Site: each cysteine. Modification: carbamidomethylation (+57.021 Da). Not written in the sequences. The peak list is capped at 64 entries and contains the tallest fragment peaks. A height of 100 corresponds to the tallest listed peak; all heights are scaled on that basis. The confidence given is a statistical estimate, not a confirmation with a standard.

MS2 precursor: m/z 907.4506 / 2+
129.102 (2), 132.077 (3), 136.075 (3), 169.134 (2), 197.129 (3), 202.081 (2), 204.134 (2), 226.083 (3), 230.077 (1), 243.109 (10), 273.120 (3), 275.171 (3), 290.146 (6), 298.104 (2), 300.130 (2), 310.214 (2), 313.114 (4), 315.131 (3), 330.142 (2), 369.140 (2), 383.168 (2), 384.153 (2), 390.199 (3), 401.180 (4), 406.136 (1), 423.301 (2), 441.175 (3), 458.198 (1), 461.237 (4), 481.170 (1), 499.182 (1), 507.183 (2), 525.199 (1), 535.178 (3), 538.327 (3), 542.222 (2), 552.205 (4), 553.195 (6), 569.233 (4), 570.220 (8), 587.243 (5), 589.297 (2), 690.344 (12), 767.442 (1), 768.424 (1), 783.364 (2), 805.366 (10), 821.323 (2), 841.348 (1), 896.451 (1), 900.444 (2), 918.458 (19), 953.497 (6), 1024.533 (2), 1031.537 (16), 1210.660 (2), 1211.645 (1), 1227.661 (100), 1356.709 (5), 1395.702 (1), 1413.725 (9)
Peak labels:
1227.661,y12
918.458,y9
1031.537,y10
690.344,y7
805.366,y8
243.109,int. NQ
1413.725,y14
570.220,b6-NH3
587.243,b6
1356.709,y13
401.180,b4
461.237,y5
569.233,b6-H2O
275.171,y3
441.175,b5-NH3
315.131,int. QGE
390.199,y4
538.327,int. PVILD
273.120,b3
197.129,int. PV
204.134,y2
589.297,y6
300.130,int. NQG
129.102,y1-H2O
202.081,int. SN
310.214,int. PVI
330.142,int. SNQ
169.134,int. PV-CO
384.153,b4-NH3
383.168,b4-H2O
783.364,b8
900.444,y9-H2O
423.301,int. PVIL
1395.702,y14-H2O
896.451,b9
458.198,b5
Best candidate: ASNQGEPVILDTQADAGK
Confidence: near certain, 99%
Modified residues: none
Chemical formula: C75H124N22O30
Theoretical neutral mass: 1812.8854 Da
Backbone bonds with an ion: 13 of 17
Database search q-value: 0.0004
From protein: Septum site-determining protein MinD (minD, A0A7H9JVD0)
Protein's organism: Enterobacter cloacae
Measured neutral mass: 1812.887 Da
Stretches of unproven order: A1-N3, P7-V8, G17-K18

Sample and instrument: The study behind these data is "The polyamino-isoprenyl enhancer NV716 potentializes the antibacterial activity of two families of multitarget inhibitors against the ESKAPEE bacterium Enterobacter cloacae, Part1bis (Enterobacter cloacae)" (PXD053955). The sample material stems from Enterobacter cloacae. Experimental condition: strain: ATCC 23355; material: cell lysate; extract: streptavidin enrichment of click-labelled proteins. Digestion protease: trypsin. Data were collected on Q Exactive Plus. Processing: isotope clusters collapsed and converted to charge 1; other peaks left as measured.